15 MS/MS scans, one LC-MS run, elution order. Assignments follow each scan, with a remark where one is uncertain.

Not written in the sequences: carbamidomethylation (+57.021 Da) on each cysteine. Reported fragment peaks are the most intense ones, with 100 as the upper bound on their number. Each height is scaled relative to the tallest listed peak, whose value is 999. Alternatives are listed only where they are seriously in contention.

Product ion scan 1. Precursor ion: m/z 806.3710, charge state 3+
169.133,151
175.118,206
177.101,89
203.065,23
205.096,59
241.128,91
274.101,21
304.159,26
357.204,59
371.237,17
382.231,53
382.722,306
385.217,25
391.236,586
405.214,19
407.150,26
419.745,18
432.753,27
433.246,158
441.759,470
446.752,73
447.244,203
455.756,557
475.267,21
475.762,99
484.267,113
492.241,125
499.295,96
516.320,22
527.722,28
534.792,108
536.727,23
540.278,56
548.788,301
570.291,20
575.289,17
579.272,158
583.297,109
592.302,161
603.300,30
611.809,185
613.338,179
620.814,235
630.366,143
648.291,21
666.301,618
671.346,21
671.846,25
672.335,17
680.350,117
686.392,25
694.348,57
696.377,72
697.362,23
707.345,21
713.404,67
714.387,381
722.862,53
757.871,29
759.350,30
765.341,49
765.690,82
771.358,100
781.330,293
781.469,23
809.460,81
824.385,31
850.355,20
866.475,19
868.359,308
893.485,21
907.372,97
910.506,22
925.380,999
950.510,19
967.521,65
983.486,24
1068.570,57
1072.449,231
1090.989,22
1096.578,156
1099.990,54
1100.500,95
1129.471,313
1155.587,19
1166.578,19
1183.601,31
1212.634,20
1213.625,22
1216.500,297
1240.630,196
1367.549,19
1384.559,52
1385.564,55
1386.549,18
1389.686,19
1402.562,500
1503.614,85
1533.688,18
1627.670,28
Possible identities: no peptide assigned

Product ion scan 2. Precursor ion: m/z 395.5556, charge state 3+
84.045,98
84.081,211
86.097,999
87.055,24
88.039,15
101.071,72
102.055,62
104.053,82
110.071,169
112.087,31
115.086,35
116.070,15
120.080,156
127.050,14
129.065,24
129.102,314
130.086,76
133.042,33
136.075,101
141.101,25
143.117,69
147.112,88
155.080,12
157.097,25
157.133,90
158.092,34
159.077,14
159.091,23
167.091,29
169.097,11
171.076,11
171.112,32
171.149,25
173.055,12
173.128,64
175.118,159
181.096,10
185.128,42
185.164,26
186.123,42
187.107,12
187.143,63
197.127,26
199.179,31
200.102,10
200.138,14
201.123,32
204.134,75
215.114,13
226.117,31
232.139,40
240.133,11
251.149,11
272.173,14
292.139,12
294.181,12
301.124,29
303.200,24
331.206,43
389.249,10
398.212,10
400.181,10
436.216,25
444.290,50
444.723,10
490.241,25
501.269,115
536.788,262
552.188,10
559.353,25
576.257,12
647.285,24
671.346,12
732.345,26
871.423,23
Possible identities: not identified

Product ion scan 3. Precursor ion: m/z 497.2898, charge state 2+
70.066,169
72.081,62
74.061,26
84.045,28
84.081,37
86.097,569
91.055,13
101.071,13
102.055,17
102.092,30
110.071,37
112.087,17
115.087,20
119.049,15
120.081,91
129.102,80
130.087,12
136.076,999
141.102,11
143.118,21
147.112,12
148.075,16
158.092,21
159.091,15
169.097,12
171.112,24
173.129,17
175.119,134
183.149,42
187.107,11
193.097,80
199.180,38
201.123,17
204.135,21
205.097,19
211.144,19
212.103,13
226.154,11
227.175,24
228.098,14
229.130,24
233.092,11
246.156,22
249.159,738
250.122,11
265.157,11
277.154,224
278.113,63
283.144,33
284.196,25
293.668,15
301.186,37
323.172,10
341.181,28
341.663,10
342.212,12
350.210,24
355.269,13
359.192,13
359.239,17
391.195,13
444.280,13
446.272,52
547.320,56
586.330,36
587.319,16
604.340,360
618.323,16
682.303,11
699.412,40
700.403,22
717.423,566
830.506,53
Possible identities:
1) YLLGTSIAR, 0.90
Annotation: y1+ = 175.12, y2+ = 246.16, y3+ = 359.24, y4+ = 446.27, y5+ = 547.32, y6+ = 604.34, y7+ = 717.42, y8+ = 830.51, b2+ = 277.15, y1-NH3+ = 158.09, y2-NH3+ = 229.13, y3-NH3+ = 342.21, y5-H2O++ = 265.16, y6-H2O+ = 586.33, y6-NH3+ = 587.32, y6-H2O++ = 293.67, y7-H2O+ = 699.41, y7-NH3+ = 700.40, y7-H2O++ = 350.21, a2+ = 249.16, LG-CO internal = 143.12, LG internal = 171.11, SI-CO internal = 173.13, LL-CO internal = 199.18, SI internal = 201.12, LL internal = 227.18, LLG internal = 284.20, LGTS internal = 359.19, immonium T = 74.06, immonium L/I = 86.10, immonium R-NH3 = 112.09, immonium Y = 136.08

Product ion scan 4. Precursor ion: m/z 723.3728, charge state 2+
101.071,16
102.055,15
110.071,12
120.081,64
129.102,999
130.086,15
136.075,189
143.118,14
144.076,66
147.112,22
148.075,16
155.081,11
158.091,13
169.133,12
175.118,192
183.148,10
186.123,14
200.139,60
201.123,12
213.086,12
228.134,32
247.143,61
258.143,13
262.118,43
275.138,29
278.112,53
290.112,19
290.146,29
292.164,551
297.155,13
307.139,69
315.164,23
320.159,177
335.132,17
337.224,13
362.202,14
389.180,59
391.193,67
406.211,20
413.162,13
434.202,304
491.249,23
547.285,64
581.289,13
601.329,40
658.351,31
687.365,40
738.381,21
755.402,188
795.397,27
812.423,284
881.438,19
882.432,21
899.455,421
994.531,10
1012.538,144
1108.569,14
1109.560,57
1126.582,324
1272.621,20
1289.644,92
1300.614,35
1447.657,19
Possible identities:
1) KGGYLDFVYLDR, 0.80
Annotation: y1+ = 175.12, y2+ = 290.15, y6+ = 812.42, b2+ = 186.12, b4+ = 406.21, b7++ = 391.19, y1-NH3+ = 158.09, y6-NH3+ = 795.40, y11-NH3+ = 1300.61, b4-NH3+ = 389.18, immonium F = 120.08, immonium Y = 136.08

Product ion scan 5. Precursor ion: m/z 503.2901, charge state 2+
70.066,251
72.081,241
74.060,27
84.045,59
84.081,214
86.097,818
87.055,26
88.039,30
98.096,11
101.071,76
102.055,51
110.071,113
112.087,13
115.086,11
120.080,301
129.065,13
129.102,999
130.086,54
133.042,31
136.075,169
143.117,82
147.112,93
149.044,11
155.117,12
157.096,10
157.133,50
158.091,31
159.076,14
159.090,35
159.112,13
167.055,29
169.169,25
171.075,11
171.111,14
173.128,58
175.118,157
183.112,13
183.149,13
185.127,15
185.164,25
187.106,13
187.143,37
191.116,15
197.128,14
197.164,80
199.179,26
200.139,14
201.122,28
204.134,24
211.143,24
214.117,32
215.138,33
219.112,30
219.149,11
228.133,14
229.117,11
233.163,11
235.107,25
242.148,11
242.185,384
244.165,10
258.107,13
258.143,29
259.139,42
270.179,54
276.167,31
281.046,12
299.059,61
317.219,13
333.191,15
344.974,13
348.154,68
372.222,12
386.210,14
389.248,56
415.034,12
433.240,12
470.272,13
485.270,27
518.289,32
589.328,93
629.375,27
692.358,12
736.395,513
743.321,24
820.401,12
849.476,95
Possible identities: no peptide assigned

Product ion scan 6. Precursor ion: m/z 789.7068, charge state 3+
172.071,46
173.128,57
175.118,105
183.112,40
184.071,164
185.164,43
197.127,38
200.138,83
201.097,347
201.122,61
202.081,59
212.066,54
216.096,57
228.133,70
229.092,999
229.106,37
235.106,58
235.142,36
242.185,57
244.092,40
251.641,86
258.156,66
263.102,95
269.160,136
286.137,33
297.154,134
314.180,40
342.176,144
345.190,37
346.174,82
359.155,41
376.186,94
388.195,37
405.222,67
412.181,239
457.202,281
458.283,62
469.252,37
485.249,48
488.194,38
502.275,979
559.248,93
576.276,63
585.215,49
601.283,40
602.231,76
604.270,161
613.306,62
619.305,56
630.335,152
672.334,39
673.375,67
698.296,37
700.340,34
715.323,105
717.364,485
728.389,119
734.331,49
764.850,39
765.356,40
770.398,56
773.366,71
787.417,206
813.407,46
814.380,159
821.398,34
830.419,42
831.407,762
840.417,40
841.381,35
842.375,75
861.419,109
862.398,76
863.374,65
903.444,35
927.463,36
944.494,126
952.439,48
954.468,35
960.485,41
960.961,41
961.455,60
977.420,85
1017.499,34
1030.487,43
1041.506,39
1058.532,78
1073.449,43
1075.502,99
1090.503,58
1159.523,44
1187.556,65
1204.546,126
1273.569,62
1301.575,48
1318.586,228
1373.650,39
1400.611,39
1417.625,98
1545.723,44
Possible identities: not identified

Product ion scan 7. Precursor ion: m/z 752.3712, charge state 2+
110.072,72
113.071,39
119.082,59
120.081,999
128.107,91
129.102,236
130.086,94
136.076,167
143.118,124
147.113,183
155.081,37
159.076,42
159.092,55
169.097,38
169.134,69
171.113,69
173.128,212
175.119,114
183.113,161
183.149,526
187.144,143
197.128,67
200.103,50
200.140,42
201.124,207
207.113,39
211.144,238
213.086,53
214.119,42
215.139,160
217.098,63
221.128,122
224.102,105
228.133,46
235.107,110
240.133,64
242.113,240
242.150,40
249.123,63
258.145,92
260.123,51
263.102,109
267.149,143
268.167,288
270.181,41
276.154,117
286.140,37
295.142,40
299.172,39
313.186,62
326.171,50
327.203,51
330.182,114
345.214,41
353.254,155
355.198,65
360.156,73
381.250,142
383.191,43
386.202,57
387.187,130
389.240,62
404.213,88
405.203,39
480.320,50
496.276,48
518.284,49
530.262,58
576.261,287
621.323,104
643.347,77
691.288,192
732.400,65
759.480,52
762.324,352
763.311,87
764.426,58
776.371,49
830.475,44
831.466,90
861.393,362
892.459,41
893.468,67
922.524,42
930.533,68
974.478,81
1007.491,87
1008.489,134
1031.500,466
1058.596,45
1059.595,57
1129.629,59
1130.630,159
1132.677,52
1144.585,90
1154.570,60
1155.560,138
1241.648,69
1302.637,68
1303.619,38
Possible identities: no peptide assigned

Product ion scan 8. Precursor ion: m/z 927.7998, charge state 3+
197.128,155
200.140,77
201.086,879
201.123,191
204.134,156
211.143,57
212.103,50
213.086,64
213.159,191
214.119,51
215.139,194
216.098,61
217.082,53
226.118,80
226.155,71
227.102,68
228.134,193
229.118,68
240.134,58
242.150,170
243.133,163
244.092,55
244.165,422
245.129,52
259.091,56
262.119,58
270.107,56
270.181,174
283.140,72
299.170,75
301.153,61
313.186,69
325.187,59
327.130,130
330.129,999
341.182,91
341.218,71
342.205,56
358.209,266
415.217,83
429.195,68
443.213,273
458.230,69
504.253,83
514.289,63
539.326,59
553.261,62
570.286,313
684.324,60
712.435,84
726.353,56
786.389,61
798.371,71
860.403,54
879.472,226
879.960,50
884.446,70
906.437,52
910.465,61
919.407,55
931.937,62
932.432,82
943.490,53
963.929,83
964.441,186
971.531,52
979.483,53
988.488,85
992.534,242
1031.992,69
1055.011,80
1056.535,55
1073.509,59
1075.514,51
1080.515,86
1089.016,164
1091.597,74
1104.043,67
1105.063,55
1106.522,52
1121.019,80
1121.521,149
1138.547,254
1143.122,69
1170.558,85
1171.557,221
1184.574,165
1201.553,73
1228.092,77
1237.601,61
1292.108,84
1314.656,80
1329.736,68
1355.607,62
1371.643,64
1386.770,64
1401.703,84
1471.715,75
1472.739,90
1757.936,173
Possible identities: no reliable match

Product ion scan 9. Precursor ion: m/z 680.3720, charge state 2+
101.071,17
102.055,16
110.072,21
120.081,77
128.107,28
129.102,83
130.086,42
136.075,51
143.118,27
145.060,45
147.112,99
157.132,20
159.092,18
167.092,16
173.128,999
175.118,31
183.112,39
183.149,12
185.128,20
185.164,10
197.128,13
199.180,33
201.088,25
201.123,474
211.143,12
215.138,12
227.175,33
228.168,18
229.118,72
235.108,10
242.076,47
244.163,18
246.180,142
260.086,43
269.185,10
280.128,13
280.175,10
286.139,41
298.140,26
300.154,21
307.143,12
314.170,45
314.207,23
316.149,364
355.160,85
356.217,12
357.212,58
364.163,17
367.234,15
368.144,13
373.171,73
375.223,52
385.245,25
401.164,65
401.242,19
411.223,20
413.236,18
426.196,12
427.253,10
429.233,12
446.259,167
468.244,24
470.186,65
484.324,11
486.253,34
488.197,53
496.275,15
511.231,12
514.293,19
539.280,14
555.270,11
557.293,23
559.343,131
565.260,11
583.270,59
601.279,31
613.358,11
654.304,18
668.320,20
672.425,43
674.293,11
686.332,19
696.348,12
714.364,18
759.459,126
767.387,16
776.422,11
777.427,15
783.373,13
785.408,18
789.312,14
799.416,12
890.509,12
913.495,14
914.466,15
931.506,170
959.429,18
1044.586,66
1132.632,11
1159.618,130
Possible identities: unassigned
Seems to contain ions of: VPVDNLDGGIVGLDYFGCK, 3+, precursor 680.00. Ions: y1+ = 147.11, b2+ = 197.13, y2+ = 307.14, y3+ = 364.16, b4+ = 411.22, y4+ = 511.23, y5+ = 674.29, y8+ = 959.43

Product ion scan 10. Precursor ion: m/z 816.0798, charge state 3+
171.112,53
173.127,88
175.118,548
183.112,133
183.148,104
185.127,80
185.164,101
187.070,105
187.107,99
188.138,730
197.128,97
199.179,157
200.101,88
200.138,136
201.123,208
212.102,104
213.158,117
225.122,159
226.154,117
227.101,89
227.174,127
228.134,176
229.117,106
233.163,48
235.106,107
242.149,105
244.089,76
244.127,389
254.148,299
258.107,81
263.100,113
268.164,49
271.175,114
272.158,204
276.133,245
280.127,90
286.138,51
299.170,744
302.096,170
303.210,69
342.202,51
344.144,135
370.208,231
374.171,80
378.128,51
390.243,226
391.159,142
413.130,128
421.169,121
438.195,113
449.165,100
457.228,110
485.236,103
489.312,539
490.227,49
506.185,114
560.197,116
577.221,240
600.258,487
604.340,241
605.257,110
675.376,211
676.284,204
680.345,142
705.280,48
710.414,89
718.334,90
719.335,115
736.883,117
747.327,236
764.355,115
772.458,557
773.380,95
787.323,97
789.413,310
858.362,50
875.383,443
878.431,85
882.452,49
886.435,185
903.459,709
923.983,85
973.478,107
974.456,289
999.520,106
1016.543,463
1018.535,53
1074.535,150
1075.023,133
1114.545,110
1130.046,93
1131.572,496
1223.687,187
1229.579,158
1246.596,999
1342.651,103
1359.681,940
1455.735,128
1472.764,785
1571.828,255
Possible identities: unassigned

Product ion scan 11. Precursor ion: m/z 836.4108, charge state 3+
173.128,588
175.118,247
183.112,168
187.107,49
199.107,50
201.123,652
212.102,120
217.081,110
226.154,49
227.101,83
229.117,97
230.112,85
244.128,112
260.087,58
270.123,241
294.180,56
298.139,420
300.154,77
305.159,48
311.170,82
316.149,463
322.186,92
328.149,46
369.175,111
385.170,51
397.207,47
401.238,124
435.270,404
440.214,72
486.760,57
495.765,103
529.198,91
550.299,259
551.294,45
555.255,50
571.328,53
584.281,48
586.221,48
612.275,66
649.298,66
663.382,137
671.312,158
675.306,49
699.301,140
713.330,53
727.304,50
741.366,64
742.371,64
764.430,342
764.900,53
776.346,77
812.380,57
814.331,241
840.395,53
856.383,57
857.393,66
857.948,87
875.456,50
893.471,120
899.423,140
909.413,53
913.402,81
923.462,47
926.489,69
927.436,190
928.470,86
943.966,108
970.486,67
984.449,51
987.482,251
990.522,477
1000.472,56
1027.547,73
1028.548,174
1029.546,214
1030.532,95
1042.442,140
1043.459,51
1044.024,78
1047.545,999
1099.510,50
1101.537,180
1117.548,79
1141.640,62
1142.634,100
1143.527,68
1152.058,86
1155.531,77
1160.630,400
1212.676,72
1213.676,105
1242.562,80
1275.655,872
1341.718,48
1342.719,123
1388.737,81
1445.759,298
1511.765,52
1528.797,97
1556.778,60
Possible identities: unassigned

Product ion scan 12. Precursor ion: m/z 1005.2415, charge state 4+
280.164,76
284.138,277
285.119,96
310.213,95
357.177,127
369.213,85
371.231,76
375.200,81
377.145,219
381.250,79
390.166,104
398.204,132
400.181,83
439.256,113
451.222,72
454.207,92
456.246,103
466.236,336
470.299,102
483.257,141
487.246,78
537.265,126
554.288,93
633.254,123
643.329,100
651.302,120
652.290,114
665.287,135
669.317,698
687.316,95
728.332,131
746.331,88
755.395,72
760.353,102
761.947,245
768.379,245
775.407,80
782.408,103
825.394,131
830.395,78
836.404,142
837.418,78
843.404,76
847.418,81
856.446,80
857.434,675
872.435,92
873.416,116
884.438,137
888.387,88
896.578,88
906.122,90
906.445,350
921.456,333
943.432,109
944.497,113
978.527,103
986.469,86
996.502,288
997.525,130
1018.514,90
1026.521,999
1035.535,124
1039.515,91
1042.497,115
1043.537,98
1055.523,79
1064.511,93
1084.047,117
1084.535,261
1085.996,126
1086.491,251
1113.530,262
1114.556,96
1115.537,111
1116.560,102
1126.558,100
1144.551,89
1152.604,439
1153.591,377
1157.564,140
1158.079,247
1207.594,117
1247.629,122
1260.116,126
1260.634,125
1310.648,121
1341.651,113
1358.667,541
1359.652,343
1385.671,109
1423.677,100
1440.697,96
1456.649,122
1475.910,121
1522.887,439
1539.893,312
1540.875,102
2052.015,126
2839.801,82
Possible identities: unassigned

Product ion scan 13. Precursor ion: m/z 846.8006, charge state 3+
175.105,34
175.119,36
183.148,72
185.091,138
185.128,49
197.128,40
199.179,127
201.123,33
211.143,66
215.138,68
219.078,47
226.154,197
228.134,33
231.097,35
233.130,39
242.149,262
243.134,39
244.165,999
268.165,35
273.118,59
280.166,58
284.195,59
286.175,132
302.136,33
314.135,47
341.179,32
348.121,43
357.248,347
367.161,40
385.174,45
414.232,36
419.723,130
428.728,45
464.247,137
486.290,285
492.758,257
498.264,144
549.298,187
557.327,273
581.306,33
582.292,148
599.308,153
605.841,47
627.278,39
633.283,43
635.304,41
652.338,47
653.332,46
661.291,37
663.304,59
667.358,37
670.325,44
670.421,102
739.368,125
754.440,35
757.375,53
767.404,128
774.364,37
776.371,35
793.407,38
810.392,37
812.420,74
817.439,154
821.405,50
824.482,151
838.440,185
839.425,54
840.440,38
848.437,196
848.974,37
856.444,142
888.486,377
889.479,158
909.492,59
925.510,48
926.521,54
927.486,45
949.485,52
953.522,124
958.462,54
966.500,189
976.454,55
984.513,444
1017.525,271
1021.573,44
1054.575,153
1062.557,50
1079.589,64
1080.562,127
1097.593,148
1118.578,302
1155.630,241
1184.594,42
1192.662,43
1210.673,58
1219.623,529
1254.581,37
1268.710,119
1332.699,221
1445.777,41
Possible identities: unidentified

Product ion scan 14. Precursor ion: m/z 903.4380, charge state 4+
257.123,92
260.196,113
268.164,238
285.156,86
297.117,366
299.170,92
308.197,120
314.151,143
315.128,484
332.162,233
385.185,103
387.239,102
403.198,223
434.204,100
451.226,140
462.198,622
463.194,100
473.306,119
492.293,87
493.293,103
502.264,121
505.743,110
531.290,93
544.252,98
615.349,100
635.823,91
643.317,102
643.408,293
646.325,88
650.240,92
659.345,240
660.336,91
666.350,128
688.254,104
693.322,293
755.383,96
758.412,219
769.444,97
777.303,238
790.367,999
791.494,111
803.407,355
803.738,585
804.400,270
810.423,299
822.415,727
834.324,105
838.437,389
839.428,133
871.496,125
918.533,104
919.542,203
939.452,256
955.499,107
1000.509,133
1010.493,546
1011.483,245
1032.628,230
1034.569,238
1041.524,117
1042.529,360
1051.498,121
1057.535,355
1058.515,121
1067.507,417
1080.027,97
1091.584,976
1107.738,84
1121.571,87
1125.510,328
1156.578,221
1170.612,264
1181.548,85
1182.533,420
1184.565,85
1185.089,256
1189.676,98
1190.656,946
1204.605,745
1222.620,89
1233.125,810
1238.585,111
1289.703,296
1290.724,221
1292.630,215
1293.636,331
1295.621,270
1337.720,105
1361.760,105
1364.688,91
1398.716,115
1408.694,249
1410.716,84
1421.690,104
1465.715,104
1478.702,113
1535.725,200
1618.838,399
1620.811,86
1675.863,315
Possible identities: unknown

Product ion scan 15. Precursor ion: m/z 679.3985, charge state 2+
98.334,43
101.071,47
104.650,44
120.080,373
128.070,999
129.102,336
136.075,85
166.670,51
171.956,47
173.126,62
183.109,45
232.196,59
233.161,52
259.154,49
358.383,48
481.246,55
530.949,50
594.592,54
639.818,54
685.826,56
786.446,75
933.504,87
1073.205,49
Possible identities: none found

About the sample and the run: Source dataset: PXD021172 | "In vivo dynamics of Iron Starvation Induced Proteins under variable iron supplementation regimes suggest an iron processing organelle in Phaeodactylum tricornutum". Organism(s): Phaeodactylum tricornutum. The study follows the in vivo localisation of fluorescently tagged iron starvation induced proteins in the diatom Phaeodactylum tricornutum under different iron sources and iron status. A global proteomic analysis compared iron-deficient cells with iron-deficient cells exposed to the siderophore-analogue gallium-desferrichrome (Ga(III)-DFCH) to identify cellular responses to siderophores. The sample: material: cells. Proteins were subjected to digestion with trypsin. The spectra were recorded on Q Exactive Plus.